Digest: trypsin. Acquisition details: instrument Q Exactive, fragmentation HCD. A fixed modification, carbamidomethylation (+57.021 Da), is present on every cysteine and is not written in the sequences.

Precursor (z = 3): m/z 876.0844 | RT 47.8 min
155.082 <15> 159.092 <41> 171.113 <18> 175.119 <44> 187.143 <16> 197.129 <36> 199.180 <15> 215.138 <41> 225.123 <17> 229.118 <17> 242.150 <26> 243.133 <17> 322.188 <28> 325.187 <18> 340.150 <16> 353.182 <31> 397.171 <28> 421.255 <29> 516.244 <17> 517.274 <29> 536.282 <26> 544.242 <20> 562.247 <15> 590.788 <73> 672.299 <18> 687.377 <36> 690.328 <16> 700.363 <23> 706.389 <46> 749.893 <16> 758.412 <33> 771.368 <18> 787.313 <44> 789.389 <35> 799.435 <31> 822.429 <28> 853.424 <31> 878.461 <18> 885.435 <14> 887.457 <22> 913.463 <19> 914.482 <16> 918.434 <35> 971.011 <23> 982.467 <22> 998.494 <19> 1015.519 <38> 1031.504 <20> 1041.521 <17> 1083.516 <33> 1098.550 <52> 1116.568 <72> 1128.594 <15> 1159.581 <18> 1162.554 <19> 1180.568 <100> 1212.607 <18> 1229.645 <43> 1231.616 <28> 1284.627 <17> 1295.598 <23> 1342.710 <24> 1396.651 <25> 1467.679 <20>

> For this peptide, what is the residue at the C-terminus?
That is arginine (R).

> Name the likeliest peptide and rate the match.
ELDGFQVELQATDPTEM(ox)GLDVFR
Conf.: confident

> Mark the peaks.
175.119 = y(1) | 322.188 = y(2) | 421.255 = y(3) | 536.282 = y(4) | 325.187 = y(5)²⁺ | 706.389 = y(6) | 853.424 = y(7) | 982.467 = y(8) | 1083.516 = y(9) | 1180.568 = y(10) | 590.788 = y(10)²⁺ | 1295.598 = y(11) | 1396.651 = y(12) | 1467.679 = y(13) | 243.133 = b(2) | 562.247 = b(5) | 789.389 = b(7) | 1031.504 = b(9) | 1116.568 = y(10)-CH4SO | 1162.554 = y(10)-H2O | 225.123 = b(2)-H2O | 340.150 = b(3)-H2O | 397.171 = b(4)-H2O | 544.242 = b(5)-H2O | 672.299 = b(6)-H2O | 771.368 = b(7)-H2O | 215.138 = a(2) | 171.113 = internal-GL | 229.118 = internal-LD | 242.150 = internal-LQ

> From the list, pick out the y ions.
y1, y2, y3, y4, y5, y6, y7, y8, y9, y10, y11, y12 and y13.